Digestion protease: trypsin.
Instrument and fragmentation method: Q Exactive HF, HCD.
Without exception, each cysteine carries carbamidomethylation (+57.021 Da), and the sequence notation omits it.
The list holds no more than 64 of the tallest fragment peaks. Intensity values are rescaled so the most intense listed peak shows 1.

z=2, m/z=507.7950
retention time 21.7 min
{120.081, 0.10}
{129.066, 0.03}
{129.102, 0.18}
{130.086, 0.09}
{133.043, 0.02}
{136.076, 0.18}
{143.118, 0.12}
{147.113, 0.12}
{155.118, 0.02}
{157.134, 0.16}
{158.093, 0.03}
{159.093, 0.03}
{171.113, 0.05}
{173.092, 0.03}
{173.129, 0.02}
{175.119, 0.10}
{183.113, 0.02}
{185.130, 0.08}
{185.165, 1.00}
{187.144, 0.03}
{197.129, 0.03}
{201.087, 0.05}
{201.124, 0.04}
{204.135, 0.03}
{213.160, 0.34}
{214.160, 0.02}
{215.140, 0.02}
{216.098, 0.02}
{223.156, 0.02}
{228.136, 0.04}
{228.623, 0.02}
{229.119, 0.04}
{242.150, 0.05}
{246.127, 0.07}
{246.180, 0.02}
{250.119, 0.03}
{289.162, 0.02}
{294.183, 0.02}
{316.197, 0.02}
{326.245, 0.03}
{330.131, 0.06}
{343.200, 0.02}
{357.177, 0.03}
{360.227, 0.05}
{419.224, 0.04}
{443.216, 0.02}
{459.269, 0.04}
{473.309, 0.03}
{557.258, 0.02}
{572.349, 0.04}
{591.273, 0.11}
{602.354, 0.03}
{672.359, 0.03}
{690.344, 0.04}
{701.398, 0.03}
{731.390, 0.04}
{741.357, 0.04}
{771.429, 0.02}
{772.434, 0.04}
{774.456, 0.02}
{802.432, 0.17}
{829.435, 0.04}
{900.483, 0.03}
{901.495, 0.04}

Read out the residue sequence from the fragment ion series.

Charge 2+ and m/z 507.7950 put the neutral mass of the precursor at 1013.575 Da.

y series (read from the C-terminus; start 19.018, water plus a proton):
y1 147.113: +128.095 = K
y2 246.180: +99.067 = V
y3 360.227: +114.047 = N
y4 473.309: +113.082 = L/I
y5 602.354: +129.045 = E
y6 731.390: +129.036 = E
y7 802.432: +71.042 = A
y8 901.495: +99.063 = V
Subtract the last y ion from the whole peptide (MH+): 113.09 = L/I

So the match is IVAEELNVK, and its mass works out to 1013.576 Da. The steps do not tell L from I, so the letters chosen there are not shown by the ladders.

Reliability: 99%
Assigned peaks: 129.102 = y1-H2O, 130.086 = y1-NH3, 143.118 = int VA-CO, 147.113 = y1, 171.113 = int VA, 173.092 = int AE-CO, 185.165 = a2, 201.087 = int AE, 213.160 = b2, 228.136 = int LN, 246.180 = y2, 330.131 = int AEE, 343.200 = y3-NH3, 357.177 = int ELN, 360.227 = y3, 443.216 = int AEEL, 473.309 = y4, 602.354 = y5, 731.390 = y6, 802.432 = y7, 901.495 = y8